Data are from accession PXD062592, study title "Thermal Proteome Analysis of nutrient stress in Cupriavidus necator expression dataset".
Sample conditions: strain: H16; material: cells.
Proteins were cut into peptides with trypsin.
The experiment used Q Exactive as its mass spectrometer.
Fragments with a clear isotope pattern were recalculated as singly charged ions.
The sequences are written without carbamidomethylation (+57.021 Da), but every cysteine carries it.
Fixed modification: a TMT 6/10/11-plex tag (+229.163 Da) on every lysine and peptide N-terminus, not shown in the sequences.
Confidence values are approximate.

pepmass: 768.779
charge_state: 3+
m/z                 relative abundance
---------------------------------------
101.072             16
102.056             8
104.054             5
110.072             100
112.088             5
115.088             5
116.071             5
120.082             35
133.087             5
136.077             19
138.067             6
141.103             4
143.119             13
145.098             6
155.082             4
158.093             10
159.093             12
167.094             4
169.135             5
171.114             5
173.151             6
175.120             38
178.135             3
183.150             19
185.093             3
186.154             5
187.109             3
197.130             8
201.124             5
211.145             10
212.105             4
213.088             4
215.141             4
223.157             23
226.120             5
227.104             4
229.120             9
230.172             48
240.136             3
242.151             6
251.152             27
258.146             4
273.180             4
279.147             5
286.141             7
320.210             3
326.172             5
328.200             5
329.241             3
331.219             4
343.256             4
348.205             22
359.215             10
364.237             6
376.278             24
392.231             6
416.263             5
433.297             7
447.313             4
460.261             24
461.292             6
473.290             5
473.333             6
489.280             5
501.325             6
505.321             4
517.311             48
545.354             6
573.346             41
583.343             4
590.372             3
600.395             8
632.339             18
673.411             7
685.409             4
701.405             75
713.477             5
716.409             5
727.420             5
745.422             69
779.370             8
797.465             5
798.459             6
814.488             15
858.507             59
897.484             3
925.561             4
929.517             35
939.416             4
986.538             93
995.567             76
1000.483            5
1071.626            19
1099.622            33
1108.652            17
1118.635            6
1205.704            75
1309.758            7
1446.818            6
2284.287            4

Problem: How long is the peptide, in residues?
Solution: 19 amino acid residues.

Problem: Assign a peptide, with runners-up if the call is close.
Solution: ETIQIDGIPLHIIDTAGLR
Est. probability: 0.99

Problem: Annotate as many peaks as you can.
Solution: Imm-H at 110.072, b7 at 986.538, y9 at 995.567, b4 at 701.405, y11 at 1205.704, y7 at 745.422, y8 at 858.507, y5 at 517.311, intact tag at 230.172, b3 at 573.346, y1 at 175.120, b6 at 929.517, b8 at 1099.622, internal-LH at 251.152, b2 at 460.261, internal-LH-CO at 223.157, internal-PLH at 348.205, internal-IP-CO at 183.150, a8 at 1071.626, y6 at 632.339, y10 at 1108.652, Imm-Q at 101.072, b5 at 814.488, internal-GI-CO at 143.119, b1 at 359.215, y1-NH3 at 158.093, internal-IP at 211.145, internal-ID at 229.120, Imm-E at 102.056, internal-TI-H2O at 197.130, b10 at 1309.758, a4 at 673.411, internal-IDG at 286.141, a3 at 545.354, internal-IPLH at 461.292, internal-LHI at 364.237, internal-IQ at 242.151, b11 at 1446.818, Imm-R-NH3 at 112.088, internal-GI at 171.114, internal-ID-CO at 201.124, b5-NH3 at 797.465, y3-NH3 at 328.200, y4 at 416.263, y9-H2O 2+ at 489.280, internal-TI at 215.141, a1 at 331.219

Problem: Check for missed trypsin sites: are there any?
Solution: No missed sites.

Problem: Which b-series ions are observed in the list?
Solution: b1, b2, b3, b4, b5, b6, b7, b8, b10 and b11.

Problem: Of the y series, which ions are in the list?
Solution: y1, y4, y5, y6, y7, y8, y9, y10 and y11.

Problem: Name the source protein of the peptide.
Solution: tRNA modification GTPase MnmE (mnmE, Q0KFG6), residues 261 to 279.